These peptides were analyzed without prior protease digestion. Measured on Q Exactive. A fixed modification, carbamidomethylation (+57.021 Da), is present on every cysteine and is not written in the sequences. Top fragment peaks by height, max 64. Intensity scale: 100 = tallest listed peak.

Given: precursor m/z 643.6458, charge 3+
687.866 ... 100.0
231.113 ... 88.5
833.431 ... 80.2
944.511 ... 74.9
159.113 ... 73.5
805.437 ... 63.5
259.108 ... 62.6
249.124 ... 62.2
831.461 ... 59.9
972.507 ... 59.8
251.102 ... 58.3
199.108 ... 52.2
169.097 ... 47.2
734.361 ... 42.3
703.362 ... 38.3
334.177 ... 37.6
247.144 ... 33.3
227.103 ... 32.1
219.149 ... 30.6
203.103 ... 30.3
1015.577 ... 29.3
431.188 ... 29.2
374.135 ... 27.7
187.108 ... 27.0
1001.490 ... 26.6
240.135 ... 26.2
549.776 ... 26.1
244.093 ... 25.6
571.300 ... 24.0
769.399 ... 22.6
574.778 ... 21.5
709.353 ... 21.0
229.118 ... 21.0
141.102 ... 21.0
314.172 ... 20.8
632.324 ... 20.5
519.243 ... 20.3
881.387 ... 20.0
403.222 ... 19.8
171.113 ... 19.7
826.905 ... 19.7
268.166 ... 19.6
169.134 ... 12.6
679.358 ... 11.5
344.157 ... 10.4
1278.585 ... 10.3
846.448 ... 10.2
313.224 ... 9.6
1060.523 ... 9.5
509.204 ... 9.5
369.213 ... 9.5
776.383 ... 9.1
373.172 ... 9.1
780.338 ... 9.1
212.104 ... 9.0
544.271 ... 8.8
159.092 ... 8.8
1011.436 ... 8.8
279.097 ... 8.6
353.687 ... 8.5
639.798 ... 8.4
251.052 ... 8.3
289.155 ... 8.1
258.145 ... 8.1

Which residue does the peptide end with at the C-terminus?
Asparagine, i.e. N.

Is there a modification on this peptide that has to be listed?
No.

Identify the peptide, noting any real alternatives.
EFDYSGSQAIKALKEEN, 99%

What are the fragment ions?
687.87 y13(2+) | 259.11 b2-H2O | 249.12 a2 | 831.46 y7 | 703.36 y6 | 1015.58 y9 | 374.14 b3-H2O | 244.09 y2-H2O | 769.40 y14(2+) | 632.32 y5 | 519.24 y4 | 826.91 y15(2+) | 679.36 y13-NH3(2+) | 344.16 GSQA internal | 313.22 AIK internal

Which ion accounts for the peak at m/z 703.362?
Peak at m/z 703.362, assigned y6: the last 6 residues (ALKEEN), charge 1+.

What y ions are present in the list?
y4, y5, y6, y7, y9, y13, y14 and y15.

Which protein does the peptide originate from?
Multifunctional protein CAD (Cad, B2RQC6, Mus musculus), residues 411 to 427.